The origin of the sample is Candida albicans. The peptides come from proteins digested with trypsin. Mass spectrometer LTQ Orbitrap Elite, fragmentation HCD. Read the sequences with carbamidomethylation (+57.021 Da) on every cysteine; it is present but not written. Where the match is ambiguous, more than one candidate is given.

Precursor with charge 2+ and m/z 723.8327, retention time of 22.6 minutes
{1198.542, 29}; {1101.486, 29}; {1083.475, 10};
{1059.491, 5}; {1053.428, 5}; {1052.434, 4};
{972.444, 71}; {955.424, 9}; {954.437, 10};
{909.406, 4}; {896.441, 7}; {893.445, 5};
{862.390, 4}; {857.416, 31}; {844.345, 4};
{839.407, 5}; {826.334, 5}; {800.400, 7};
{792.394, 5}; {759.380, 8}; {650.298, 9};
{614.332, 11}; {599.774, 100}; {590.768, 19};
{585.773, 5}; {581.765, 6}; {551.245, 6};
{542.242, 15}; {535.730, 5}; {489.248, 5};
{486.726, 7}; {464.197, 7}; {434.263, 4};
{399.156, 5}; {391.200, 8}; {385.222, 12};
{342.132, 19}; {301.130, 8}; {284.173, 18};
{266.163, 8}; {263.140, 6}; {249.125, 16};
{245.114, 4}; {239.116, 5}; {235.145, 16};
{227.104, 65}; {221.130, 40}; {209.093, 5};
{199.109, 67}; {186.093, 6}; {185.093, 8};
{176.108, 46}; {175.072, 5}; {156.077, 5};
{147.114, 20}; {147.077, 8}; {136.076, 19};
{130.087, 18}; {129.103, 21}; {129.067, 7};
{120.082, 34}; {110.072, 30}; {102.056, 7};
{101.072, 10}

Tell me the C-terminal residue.
Lysine, K.

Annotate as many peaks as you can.
y11^2	599.774
y9	972.444
internal TP	199.109
internal PE	227.104
a2	221.130
immonium F	120.082
y8	857.416
immonium H	110.072
y11	1198.542
y10	1101.486
y1-H2O	129.103
y1	147.114
internal PEN[+0.9840]	342.132
y11-H2O^2	590.768
y1-NH3	130.087
y2	284.173
b2	249.125
y10-H2O^2	542.242
y3	385.222
y5	614.332
immonium Q	101.072
y9-H2O	954.437
y10-H2O	1083.475
y9-NH3	955.424
y12^2	650.298
y2-H2O	266.163
immonium E	102.056
y9^2	486.726
y7	800.400
y10^2	551.245
internal TH	239.116
internal PE-H2O	209.093
internal PEN[+0.9840]G	399.156
y8-H2O	839.407

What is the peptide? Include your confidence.
FTPEN[+0.9840]GGETQTHK, probability 99%

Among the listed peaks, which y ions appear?
y1, y2, y3, y5, y7, y8, y9, y10, y11 and y12.

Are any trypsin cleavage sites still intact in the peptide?
No missed sites.

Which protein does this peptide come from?
Isocitrate dehydrogenase [NADP] (IDP1, A0A1D8PHH7), residues 185 to 197.